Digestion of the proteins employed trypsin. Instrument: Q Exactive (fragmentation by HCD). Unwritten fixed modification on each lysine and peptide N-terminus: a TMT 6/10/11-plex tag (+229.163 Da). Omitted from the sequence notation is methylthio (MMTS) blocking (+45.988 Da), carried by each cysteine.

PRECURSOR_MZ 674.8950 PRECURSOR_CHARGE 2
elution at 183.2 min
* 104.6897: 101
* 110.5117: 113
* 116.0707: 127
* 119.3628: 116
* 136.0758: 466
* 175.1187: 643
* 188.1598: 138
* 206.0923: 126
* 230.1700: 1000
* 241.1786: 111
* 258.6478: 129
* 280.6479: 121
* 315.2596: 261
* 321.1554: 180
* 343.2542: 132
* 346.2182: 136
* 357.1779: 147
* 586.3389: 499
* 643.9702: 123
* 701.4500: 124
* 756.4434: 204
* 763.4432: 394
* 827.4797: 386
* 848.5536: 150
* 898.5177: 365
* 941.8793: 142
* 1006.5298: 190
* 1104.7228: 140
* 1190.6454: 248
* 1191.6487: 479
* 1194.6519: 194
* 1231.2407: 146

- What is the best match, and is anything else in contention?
  1) LQDLGAALYR (confidence 99%)

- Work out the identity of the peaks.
  175.12 [y1]; 763.44 [y7]; 1006.53 [y9]; 343.25 [b1]; 586.34 [b3]; 756.44 [b5]; 827.48 [b6]; 898.52 [b7]; 321.16 [y2-NH3]; 315.26 [a1]; 357.18 [internal QDL]; 136.08 [immonium Y]; 230.17 [whole tag]

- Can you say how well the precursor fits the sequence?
  m/z calculated: 674.8929. Resulting error: +3.0 ppm.

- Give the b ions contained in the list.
  b1, b3, b5, b6 and b7.

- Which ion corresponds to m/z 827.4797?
  The signal at m/z 827.4797 is annotated b6: the first 6 residues (LQDLGA), charge 1+.